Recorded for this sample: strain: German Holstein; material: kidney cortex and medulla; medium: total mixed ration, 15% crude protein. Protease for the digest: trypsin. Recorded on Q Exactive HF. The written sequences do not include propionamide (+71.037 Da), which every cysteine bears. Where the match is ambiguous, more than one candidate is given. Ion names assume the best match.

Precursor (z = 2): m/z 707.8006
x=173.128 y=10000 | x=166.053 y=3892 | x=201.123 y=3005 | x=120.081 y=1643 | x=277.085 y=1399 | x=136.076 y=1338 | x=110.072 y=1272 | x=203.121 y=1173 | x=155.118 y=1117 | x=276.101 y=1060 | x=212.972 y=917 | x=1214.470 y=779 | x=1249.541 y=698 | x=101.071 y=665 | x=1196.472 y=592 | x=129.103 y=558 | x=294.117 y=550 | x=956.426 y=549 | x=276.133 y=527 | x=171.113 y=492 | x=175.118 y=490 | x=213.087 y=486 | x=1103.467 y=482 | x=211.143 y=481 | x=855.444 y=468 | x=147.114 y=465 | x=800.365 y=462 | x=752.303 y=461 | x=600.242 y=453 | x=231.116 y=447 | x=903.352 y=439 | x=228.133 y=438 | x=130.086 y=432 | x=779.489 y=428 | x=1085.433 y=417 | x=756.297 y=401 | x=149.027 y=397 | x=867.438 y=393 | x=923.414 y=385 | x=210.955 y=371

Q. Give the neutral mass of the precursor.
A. 1413.587 Da, the result of (m/z minus 1.00728) times 2.

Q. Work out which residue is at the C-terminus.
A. M = methionine.

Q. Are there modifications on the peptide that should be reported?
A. Yes, the following: oxidation on M12.

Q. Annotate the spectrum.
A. 166.053 -> y1 | 294.117 -> y2 | 752.303 -> y6 | 1085.433 -> y9 | 1214.470 -> y10 | 201.123 -> b2 | 800.365 -> b7 | 1249.541 -> b11 | 276.101 -> y2-H2O | 277.085 -> y2-NH3 | 1196.472 -> y10-H2O | 956.426 -> b9-H2O | 1103.467 -> b10-H2O | 173.128 -> a2 | 276.133 -> internal FQ | 101.071 -> imm Q | 110.072 -> imm H | 120.081 -> imm F

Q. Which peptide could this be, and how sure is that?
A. SIEDFAHSSFQM(+15.99)
Match confidence: firm